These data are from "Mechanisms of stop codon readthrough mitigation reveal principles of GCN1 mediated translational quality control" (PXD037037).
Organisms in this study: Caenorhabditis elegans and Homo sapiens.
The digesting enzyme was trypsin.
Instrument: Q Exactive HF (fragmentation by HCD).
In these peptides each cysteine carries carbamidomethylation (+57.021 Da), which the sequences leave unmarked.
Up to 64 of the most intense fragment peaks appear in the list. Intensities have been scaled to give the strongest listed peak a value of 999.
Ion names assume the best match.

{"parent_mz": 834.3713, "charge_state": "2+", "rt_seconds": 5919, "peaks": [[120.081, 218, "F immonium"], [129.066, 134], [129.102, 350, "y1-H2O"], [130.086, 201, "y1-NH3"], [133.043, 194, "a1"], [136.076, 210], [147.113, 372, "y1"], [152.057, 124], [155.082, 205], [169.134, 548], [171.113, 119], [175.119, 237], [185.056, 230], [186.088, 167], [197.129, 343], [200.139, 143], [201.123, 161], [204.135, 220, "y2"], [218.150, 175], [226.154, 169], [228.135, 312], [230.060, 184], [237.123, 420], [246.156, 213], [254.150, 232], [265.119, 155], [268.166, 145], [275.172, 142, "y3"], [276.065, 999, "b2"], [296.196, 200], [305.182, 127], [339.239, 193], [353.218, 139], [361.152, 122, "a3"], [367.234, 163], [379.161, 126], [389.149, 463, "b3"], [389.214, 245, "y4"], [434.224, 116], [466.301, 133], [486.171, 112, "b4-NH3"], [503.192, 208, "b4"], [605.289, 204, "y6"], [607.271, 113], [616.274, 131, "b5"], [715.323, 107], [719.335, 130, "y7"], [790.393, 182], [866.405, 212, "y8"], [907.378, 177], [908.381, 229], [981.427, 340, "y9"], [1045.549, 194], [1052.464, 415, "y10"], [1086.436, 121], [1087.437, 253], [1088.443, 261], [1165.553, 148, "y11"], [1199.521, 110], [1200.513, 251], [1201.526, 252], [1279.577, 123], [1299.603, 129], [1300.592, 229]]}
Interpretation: CDLNLADFNSENAGK
Reliability: high, 99%
Not ruled out: none
Chemical formula: C68H106N20O27S
Calculated mass: 1666.7257 Da
Matched intensity: 39%
Bonds covered: 12 of 14
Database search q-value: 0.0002
Protein: Retinol dehydrogenase 13 (dhs-24, Q9U1Y6)
Observed mass: 1666.728 Da